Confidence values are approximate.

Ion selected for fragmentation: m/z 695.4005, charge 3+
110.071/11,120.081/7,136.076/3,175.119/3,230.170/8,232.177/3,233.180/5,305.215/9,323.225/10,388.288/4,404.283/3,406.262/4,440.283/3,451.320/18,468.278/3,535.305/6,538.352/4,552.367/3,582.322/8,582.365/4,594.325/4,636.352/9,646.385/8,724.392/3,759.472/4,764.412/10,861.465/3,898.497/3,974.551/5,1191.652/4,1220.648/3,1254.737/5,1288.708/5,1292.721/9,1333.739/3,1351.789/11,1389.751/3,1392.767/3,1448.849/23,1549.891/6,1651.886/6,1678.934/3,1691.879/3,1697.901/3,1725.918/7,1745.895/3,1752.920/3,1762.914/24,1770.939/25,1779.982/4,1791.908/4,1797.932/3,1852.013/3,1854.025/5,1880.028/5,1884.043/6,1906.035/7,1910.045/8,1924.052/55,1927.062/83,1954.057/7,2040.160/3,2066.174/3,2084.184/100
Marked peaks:
451.320 y1 +K(tmtpro)
898.497 y4 +TW(diox)Q
1678.934 y11
406.262 b1 +(tmtpro)-T
764.412 b4 +TQE
861.465 b5 +P
974.551 b6 +L
2084.184 parent
305.215 tag ion
Possible sequences:
#1 (tmtpro)-TTQEPLIVTW(diox)QK(tmtpro) | 40%
Observed mass: 2083.180 Da

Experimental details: organism=Rattus norvegicus. Sample conditions: material: hippocampus; time: aged (70 weeks old at start); tmt mix: ethanol gavage and water gavage rats; fraction: 8. The digestion used trypsin. Mass spectrometer: Q Exactive HF.